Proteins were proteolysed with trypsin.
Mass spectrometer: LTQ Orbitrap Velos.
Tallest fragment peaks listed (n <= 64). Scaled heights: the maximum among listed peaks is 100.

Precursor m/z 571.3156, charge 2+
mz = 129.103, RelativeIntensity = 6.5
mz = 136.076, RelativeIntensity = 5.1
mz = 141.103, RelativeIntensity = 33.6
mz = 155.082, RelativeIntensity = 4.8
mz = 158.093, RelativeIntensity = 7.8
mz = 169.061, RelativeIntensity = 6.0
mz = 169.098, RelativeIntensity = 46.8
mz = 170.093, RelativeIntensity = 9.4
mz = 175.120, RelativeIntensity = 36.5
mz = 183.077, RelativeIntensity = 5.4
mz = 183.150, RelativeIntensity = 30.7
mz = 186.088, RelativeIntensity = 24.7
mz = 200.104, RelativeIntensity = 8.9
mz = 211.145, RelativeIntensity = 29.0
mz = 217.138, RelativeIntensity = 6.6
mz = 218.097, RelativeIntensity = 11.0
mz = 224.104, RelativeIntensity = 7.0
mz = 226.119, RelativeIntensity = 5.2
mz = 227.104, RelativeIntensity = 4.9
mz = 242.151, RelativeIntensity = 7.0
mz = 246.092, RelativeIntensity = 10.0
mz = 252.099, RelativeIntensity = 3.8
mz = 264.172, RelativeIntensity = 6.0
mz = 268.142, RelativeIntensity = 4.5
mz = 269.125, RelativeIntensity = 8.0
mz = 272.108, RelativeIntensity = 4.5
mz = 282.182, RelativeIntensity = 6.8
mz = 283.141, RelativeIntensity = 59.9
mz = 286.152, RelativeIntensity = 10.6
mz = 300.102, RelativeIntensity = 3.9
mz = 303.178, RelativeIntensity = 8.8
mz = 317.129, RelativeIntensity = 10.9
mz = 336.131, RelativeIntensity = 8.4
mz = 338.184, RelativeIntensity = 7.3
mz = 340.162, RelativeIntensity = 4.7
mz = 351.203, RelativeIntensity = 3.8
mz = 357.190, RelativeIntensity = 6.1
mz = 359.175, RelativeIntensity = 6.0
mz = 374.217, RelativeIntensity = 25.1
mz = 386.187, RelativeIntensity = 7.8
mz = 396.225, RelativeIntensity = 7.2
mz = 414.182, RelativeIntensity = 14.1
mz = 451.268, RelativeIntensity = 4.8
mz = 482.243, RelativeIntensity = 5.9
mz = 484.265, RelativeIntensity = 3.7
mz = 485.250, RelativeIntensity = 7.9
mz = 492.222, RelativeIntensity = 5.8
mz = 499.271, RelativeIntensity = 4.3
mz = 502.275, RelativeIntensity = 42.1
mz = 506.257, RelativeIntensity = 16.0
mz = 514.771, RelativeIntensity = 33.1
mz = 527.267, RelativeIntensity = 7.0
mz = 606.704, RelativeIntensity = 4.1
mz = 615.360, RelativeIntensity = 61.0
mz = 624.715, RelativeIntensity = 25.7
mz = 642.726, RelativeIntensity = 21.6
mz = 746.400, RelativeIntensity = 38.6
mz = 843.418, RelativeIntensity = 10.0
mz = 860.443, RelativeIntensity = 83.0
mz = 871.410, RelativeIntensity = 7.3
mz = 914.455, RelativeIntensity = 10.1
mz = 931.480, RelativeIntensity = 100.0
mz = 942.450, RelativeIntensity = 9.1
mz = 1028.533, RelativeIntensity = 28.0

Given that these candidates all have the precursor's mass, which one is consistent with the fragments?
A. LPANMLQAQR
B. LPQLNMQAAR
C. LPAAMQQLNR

Option: A; peptide: LPANMLQAQR.

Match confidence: near certain, 99%
Matched peaks: PA-CO internal 141.103, y(1)-NH3 158.093, PA internal 169.098, y(1) 175.120, a(2) 183.150, AN internal 186.088, QA internal 200.104, b(2) 211.145, NM-CO internal 218.097, LQ internal 242.151, NM internal 246.092, b(3)-H2O 264.172, b(3) 282.182, PAN internal 283.141, y(2)-NH3 286.152, y(2) 303.178, ANM internal 317.129, y(3)-NH3 357.190, NML internal 359.175, y(3) 374.217, b(4) 396.225, PANM internal 414.182, y(4)-H2O 484.265, y(4)-NH3 485.250, a(5) 499.271, y(4) 502.275, y(9)-NH3^2 506.257, y(9)^2 514.771, b(5) 527.267, y(5) 615.360, y(6) 746.400, y(7)-NH3 843.418, y(7) 860.443, y(8)-NH3 914.455, y(8) 931.480, y(9) 1028.533